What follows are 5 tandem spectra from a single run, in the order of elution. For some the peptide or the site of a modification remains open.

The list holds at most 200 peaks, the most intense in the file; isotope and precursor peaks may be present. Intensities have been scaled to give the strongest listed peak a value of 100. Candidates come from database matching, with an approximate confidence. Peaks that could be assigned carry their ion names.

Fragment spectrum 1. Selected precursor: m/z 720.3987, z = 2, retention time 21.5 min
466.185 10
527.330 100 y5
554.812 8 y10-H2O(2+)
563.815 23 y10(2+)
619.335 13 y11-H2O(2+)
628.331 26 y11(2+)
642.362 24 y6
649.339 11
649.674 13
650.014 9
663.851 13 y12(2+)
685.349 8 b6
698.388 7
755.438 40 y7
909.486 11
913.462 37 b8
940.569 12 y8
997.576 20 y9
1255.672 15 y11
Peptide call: LAEEGK(cam)LDPVVGR
Confidence: 75%

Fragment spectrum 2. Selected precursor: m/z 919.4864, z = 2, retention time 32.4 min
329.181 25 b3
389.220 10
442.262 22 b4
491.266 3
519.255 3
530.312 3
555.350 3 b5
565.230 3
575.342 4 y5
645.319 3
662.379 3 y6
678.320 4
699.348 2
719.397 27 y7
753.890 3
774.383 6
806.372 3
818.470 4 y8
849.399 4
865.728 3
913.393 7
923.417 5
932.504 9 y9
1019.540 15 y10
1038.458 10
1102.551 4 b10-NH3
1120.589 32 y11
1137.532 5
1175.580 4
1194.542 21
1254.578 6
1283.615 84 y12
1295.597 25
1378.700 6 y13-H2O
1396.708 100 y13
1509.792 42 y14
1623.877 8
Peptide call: NTLLIM(diox)TSNVGSSVIEK
Confidence: 90%
Backbone bonds with an ion: 10 of 16

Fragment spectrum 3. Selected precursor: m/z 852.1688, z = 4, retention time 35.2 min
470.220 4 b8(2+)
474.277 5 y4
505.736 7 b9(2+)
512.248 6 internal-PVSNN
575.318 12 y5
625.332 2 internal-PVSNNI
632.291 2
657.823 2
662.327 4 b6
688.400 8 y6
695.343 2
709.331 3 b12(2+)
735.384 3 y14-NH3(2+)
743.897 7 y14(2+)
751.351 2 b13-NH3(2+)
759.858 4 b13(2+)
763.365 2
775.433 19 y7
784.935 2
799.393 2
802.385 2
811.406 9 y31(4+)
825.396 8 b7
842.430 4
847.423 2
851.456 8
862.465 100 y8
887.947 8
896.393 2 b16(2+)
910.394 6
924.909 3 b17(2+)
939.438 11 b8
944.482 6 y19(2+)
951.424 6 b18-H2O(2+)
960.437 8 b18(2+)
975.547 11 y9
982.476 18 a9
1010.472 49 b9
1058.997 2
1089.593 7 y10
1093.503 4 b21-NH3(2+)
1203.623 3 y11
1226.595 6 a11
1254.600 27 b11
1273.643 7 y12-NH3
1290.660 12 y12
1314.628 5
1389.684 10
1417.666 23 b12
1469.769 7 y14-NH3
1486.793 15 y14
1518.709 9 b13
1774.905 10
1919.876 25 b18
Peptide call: YRPSSAYNAPFYTTN(deam)GGAPVSNNISSLTIGER
Confidence: 95%
Backbone bonds with an ion: 20 of 31

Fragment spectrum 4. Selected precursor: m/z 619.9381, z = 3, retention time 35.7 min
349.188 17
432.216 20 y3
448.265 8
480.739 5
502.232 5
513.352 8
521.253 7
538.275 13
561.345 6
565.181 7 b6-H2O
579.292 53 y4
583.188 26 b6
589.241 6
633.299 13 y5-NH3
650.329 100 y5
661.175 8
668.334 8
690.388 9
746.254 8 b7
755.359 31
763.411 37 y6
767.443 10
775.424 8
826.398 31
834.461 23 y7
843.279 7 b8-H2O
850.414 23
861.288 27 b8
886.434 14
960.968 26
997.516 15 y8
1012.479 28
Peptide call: SIDAGDYDYAIAFQER, carrying an aluminium ion in place of three protons (+23.958 Da) at an undetermined site
Confidence: 90%

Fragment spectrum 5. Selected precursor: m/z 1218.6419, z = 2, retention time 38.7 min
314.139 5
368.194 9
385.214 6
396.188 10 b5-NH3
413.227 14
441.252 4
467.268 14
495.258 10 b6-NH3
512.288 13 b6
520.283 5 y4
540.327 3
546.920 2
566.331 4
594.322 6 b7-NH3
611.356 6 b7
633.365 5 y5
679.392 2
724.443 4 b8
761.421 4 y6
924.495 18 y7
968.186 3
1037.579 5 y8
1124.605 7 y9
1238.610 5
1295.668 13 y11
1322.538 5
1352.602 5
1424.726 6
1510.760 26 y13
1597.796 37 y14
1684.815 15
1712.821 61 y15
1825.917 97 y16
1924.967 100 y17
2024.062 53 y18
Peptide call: AGANVVVLDSSQGNSIYQLEMIK
Confidence: 90%
Backbone bonds with an ion: 13 of 22

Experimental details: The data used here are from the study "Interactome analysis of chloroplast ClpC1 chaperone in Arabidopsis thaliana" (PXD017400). organism=Arabidopsis thaliana. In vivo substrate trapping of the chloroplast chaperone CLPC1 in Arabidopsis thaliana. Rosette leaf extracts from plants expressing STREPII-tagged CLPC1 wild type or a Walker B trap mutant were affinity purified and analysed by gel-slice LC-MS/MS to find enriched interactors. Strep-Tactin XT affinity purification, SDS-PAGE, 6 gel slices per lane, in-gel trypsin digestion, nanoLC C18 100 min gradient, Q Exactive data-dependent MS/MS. Protease: trypsin. Data were collected on Q Exactive.